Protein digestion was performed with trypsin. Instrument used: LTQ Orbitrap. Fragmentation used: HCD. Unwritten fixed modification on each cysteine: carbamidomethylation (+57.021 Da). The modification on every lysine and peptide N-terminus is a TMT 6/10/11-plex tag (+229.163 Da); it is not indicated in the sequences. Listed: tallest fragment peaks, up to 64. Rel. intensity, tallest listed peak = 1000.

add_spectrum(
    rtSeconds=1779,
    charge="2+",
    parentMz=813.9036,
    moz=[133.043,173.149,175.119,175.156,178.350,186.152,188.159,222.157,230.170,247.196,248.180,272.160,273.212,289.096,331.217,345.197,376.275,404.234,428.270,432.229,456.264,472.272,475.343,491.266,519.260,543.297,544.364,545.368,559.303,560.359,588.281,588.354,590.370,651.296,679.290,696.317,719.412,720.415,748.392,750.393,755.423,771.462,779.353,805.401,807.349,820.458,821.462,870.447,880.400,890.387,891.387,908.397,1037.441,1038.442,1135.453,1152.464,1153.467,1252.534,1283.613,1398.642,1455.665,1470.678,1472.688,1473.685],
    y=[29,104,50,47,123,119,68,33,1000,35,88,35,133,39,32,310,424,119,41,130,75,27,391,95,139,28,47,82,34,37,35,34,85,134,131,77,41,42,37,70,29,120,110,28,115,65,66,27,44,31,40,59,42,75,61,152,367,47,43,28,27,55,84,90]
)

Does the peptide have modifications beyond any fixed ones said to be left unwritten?
No reportable modification.

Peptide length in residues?
Residues: 10.

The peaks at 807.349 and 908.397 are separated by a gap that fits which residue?
The step is 101.048; threonine (T) has residue mass 101.048 and matches it.

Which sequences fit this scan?
* DSSCQTEDVK (99%)

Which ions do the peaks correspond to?
133.043: imm. C(cam) | 230.170: cleaved tag | 345.197: b(1) | 376.275: y(1) | 404.234: a(2) | 432.229: b(2) | 475.343: y(2) | 491.266: a(3) | 519.260: b(3) | 590.370: y(3) | 651.296: a(4) | 679.290: b(4) | 719.412: y(4) | 779.353: a(5) | 807.349: b(5) | 820.458: y(5) | 821.462: y(5) iso1 | 880.400: a(6) | 890.387: b(6)-H2O | 908.397: b(6) | 1037.441: b(7) | 1152.464: b(8)

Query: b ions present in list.
b1, b2, b3, b4, b5, b6, b7 and b8.

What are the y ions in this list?
y1, y2, y3, y4 and y5.